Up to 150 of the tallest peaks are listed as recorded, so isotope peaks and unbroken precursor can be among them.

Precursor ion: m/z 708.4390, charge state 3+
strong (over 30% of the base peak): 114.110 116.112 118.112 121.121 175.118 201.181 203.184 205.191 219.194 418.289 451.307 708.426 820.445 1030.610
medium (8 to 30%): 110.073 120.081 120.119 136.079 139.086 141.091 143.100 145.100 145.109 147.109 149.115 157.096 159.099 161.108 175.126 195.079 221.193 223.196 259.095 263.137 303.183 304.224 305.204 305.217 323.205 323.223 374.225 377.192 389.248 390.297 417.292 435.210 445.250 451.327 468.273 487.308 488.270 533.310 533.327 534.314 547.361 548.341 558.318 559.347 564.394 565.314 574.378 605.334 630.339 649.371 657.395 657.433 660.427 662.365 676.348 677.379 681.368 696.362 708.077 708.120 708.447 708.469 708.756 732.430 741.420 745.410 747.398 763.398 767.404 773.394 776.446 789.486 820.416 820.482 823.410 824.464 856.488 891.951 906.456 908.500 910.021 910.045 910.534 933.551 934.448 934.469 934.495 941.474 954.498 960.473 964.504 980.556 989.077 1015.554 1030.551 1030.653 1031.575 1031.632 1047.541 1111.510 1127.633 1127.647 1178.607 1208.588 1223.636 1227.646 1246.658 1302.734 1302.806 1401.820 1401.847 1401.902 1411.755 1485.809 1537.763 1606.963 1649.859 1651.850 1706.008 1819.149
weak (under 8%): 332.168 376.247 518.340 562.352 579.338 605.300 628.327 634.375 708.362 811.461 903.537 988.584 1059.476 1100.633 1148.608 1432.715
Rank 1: (itraq8)-IVGSK(itraq8)PLYVALAQR (very high, 99%)
Chemical formula: C84[13C]14H167N25[15N]2O24; Share of listed intensity explained: 26%; Source protein: Polyadenylate-binding protein (PABPC4, A0ABI8AHM2); Species: Felis catus; Residues the ladder does not order: S4-K5, V9-Q13
Peaks accounted for: 118.112 reporter, 121.121 reporter, 418.289 b1, 1030.610 y9, 116.112 reporter, 114.110 reporter, 175.118 y1, 1706.008 y13, 820.482 y7, 1606.963 y12, 933.551 y8, 547.361 b5++, 657.395 y6, 390.297 a1, 120.119 reporter, 574.378 b3

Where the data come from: Source organism: Felis catus. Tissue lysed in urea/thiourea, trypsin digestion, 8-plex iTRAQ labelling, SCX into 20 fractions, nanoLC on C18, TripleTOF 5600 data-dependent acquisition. Experimental condition: time: 7 days post-infection. Digestion enzyme: trypsin. Note that the instrument was TripleTOF 5600.